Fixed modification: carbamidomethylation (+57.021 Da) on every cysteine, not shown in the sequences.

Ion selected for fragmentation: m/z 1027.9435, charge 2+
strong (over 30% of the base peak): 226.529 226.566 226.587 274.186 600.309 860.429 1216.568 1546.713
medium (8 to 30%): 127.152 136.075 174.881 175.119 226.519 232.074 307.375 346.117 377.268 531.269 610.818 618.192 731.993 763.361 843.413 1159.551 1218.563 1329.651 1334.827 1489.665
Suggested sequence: ACNYGCIGGGGQPYPNDVR
P(correct): 99%
Intensity explained: 58%
Cleavages seen: 12 of 18
Cleavage: one end was not made by the enzyme
Fragment assignments:
136.075	imm Y
175.119	y1
232.074	b2
274.186	y2
346.117	b3
600.309	y5
763.361	y6
843.413	y7-17
860.429	y7
1159.551	y11
1216.568	y12
1329.651	y13
1489.665	y14
1546.713	y15

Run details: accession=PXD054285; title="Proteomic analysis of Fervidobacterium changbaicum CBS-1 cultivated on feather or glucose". Material from Fervidobacterium changbaicum was analysed. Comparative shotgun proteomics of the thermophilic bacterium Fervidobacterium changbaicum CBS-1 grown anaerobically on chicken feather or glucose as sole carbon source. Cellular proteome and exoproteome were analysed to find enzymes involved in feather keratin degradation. Recorded for this sample: strain: CBS-1; genome: CP026721. The peptides result from digestion with trypsin. Run on Orbitrap Exploris 480.